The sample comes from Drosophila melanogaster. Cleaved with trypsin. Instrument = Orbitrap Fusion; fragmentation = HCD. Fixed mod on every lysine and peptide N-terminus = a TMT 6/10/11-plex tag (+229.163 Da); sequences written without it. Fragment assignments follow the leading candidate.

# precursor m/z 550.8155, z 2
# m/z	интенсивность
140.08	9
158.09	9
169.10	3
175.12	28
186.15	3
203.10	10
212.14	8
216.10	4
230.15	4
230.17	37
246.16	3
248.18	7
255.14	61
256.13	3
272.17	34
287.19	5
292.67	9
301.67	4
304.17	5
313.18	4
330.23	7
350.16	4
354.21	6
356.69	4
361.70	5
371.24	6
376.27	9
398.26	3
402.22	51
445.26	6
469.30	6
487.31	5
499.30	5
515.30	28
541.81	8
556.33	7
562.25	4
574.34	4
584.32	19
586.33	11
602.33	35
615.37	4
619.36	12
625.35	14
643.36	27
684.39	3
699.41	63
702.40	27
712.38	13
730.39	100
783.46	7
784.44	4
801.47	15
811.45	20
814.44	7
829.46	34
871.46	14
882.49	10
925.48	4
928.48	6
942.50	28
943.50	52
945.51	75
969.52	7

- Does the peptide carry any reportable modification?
  No.

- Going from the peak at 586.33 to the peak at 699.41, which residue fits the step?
  Difference 113.08, in line with leucine or isoleucine (L/I) (residue mass 113.08).

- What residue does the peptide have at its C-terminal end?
  R (arginine).

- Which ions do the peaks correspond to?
  y1 +R at 175.12 | y2 +P at 272.17 | y3 +V at 371.24 | y4 +Q at 499.30 | y5 +S at 586.33 | y6 +I at 699.41 | y7 +D at 814.44 | b1 +G at 287.19 | b2 +D at 402.22 | b3 +I at 515.30 | b4 +S at 602.33 | b5 +Q at 730.39 | b6 +V at 829.46 | y1-NH3 at 158.09 | y2-NH3 at 255.14 | y3-NH3 at 354.21 | b4-H2O at 584.32 | b5-H2O at 712.38 | b6-H2O at 811.45 | a3 at 487.31 | a4 at 574.34 | a5 at 702.40 | a6 at 801.47 | precursor-H2O++ at 541.81 | int(SQ) at 216.10 | intact tag at 230.17

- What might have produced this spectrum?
  GDISQVPR
Confidence: high, 99%

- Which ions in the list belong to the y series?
  y1, y2, y3, y4, y5, y6 and y7.